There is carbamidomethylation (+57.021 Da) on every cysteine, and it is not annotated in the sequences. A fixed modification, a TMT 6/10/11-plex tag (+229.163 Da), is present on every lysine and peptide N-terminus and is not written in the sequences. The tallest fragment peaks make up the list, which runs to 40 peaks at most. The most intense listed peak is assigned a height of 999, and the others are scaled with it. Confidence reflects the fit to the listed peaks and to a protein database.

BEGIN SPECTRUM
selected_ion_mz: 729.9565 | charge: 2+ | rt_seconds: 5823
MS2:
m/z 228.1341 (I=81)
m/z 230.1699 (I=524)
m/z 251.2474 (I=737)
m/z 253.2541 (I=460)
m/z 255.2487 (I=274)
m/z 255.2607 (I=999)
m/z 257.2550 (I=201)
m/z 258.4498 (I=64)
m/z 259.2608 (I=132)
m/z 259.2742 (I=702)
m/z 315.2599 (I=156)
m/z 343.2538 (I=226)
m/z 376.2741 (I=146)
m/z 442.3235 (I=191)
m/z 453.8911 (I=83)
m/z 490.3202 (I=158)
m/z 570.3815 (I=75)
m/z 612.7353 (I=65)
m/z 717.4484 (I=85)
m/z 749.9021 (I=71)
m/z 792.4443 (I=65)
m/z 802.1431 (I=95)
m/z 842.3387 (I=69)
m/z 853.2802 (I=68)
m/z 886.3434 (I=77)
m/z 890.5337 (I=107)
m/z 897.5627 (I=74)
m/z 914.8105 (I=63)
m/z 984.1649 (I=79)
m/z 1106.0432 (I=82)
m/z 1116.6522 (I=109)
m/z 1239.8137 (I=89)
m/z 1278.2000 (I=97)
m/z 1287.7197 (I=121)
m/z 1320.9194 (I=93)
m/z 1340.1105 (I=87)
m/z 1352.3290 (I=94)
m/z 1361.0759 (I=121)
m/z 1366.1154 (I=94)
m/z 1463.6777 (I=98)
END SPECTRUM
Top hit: LVQTANIGGK
Chance of being right: 99%
Other possibilities: none found
PTMs: only the fixed ones; Formula: C59[13C]8H117N15[15N]2O18; Theoretical neutral mass: 1457.8972 Da; Precursor error: +0.9 ppm; Share of listed intensity explained: 23%; Bond coverage: 6 of 9; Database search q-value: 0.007; Source protein: Aconitate hydratase (MGAL_10B028179, A0A8B6GTU2); Position in protein: 12-21; Species: Mytilus galloprovincialis; Precursor neutral mass: 1457.898 Da; Stretches of unproven order: T4-A5, N6-I7
Labelled peaks: {"whole tag": 230.1699, "b1": 343.2538, "b2": 442.3235, "y3": 490.3202, "a1": 315.2599, "y1": 376.2741, "y9": 1116.6522, "y5": 717.4484, "b3": 570.3815}

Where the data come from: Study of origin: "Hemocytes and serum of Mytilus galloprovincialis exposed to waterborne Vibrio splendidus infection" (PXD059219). Source species: Mytilus galloprovincialis. Conditions of this sample: run type: fraction series; material: hemocytes; tmt mix: 5 control and 5 Vibrio splendidus infected pools; fraction: high pH fraction 7. Enzymatic digestion was performed using trypsin. Source instrument: LTQ Orbitrap Elite.